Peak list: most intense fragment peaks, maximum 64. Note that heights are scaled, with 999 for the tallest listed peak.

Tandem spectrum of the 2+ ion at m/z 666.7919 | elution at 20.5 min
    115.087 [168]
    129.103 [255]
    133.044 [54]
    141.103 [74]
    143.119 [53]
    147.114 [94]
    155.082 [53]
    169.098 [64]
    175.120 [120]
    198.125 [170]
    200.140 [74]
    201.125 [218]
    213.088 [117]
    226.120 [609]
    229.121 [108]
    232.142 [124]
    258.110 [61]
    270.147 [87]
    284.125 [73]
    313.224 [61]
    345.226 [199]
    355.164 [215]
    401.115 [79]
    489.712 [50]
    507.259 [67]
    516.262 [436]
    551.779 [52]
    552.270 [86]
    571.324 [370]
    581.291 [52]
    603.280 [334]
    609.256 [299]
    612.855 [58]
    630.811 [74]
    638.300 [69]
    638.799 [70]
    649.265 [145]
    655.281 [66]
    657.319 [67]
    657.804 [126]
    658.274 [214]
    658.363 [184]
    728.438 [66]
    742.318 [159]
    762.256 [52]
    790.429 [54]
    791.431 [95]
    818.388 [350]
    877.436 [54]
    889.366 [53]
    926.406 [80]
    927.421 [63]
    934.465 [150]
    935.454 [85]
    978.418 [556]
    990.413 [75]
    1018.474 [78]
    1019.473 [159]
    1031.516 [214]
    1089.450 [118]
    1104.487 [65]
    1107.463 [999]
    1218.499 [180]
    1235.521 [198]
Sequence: PQEC(+57.02)C(+57.02)SPELGR
ID confidence: 0.99
Other contenders: n/a
PTMs: carbamidomethylation on C4 and carbamidomethylation on C5
Chemical formula: C52H85N17O20S2
Calculated mass: 1331.5598 Da
Intensity explained: 50%
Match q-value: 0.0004
Precursor neutral mass: 1331.569 Da
Order taken from the database: C5-S6, P7-E8
Annotation: 175.120 y1, 232.142 y2, 345.226 y3, 571.324 y5, 818.388 y7, 978.418 y8, 489.712 y8^2, 1107.463 y9, 1235.521 y10, 226.120 b2, 355.164 b3, 762.256 b6, 1089.450 y9-H2O, 1218.499 y10-NH3, 609.256 y10-H2O^2, 198.125 a2, 658.274 prec-NH3^2, 258.110 internal QE, 133.044 immonium C(cam)

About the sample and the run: Sample conditions: run type: standard; material: synthetic tryptic peptide pool. Spectra from Orbitrap Fusion ETD, fragmentation method HCD. No biological sample was used; the peptides were synthesised.